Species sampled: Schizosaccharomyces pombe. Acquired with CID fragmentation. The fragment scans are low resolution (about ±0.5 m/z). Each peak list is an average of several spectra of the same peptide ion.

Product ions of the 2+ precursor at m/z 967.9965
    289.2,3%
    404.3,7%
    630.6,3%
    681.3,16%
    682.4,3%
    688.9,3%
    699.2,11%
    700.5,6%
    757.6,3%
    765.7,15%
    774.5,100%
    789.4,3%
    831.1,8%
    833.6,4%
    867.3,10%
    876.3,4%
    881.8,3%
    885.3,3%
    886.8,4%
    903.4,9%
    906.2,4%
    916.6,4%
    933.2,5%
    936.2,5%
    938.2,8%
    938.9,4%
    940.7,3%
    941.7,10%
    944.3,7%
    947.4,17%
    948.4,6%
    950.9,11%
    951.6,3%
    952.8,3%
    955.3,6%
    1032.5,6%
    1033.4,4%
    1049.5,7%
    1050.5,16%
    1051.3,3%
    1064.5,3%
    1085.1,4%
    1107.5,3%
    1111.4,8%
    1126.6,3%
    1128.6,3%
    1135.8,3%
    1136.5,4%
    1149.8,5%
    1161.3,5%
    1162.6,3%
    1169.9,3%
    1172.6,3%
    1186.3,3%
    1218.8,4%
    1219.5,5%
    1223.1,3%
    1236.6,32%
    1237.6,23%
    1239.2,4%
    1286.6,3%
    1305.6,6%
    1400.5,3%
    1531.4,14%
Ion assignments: 774.5 (y7 or y14 2+); 1236.6 (y11); 1237.6 (y11 isotope); 681.3 (b6-H2O); 1050.5 (y9); 699.2 (b6); 867.3 (b8-H2O); 903.4 (y8); 831.1 (y15 2+); 404.3 (y3); 1305.6 (b12); 1219.5 (y11-NH3); 289.2 (y2); 1051.3 (y9 isotope)
Peptide call: Q(-17.03)YIPTISVFEGSLIDNR
ID confidence: 99%
Mods: cyclisation to pyroglutamate on Q1; Formula: C88H135N21O28; Protein: O-glycoside alpha-1,2-mannosyltransferase omh1 (omh1, O60160); Position in protein: 29-45; Stretches of unproven order: Q1-Y2, I3-I6, S7-V8, E10-S12, N16-R17